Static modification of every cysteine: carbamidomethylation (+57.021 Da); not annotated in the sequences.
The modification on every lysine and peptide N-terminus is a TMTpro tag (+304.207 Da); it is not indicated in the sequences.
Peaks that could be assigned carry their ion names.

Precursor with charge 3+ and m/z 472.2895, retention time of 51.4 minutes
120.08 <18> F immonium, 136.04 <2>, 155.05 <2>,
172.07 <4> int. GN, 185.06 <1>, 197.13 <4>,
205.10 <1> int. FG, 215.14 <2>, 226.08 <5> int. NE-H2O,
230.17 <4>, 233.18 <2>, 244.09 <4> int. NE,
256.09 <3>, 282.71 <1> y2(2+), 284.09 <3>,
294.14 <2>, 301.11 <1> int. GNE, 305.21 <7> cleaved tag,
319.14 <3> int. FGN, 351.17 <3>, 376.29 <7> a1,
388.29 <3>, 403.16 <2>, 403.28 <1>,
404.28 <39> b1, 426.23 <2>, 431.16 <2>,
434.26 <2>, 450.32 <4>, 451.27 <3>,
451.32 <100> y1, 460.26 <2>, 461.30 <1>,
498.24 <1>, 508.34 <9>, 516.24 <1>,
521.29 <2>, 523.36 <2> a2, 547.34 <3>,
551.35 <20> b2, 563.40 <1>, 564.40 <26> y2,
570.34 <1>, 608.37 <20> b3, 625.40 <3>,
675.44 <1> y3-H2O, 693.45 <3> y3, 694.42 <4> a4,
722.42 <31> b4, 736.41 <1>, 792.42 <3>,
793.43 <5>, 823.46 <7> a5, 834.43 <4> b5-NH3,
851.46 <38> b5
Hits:
1. VFGNEIK (secure, 99%)
Formula: C53[13C]14H109N11[15N]4O17; Calculated mass: 1413.8477 Da; Mass error: -0.7 ppm; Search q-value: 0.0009; Residues whose order the peaks leave open: none

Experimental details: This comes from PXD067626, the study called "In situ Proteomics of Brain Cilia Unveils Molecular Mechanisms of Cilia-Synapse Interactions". Sample: Mus musculus. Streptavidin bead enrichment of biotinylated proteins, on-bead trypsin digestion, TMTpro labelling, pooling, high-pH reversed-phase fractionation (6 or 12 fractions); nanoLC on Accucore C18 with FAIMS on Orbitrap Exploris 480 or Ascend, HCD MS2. Sample details: extract: streptavidin-enriched biotinylated proteins; fraction: fraction 7. Protease used: trypsin. The experiment used HCD for fragmentation.